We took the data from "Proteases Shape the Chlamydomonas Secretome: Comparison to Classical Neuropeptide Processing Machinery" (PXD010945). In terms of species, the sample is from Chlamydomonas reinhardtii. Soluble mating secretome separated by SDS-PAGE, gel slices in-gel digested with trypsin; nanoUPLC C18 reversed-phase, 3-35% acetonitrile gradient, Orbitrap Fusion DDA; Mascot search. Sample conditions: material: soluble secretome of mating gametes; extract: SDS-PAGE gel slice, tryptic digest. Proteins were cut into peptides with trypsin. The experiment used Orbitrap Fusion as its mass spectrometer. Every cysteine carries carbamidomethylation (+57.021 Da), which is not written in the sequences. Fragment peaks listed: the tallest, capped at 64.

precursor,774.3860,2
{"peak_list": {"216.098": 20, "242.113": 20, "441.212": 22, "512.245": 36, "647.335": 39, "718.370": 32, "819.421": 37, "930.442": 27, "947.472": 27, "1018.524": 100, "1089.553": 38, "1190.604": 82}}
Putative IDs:
* ASGAATAAQTAAGTAAEK	90%
Modified residues: none
Calculated monoisotopic mass: 1546.7587 Da
Intensity explained: 96%
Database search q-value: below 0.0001
Protein: SMP-LTD domain-containing protein (CHLRE_01g044600v5, A0A2K3E7M7)
Taxon: Chlamydomonas reinhardtii
Precursor neutral mass: 1546.757 Da
Fragment annotation:
b3+ 216.098
b6-H2O+ 441.212
b7-H2O+ 512.245
y7+ 647.335
y8+ 718.370
y9+ 819.421
y10-NH3+ 930.442
y10+ 947.472
y11+ 1018.524
y12+ 1089.553
y13+ 1190.604